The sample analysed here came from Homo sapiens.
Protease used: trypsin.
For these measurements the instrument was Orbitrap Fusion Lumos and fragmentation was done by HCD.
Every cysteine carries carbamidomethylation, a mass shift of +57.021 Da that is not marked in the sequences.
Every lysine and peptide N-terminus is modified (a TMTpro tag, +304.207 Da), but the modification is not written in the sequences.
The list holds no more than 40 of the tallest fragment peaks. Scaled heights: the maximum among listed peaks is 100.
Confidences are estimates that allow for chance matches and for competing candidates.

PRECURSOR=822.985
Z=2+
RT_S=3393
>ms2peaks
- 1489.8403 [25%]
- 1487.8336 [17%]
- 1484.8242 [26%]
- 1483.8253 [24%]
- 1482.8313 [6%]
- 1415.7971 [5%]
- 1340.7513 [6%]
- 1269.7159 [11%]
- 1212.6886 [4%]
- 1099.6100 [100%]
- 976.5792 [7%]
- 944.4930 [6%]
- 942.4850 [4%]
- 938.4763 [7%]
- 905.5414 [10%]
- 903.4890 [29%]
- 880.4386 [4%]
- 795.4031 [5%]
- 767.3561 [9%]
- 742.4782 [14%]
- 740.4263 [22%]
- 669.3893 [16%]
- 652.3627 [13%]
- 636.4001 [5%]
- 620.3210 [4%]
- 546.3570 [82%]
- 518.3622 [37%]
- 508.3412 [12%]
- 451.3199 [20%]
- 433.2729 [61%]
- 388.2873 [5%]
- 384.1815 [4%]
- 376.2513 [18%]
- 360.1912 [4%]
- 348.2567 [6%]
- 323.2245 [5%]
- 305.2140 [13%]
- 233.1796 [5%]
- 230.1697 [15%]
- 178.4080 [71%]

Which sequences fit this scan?
AGIPVYAW[+31.9898]K
Confidence: 90%

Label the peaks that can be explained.
m/z 451.3199: y1
m/z 669.3893: y2
m/z 740.4263: y3
m/z 903.4890: y4
m/z 1099.6100: y6
m/z 1212.6886: y7
m/z 1269.7159: y8
m/z 376.2513: b1
m/z 433.2729: b2
m/z 546.3570: b3
m/z 742.4782: b5
m/z 905.5414: b6
m/z 976.5792: b7
m/z 652.3627: y2-NH3
m/z 348.2567: a1
m/z 518.3622: a3
m/z 360.1912: internal PVY
m/z 305.2140: tag ion

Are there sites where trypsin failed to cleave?
No missed sites.

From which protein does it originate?
Adenosylhomocysteinase (AHCY, P23526), residues 95 to 103.

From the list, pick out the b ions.
b1, b2, b3, b5, b6 and b7.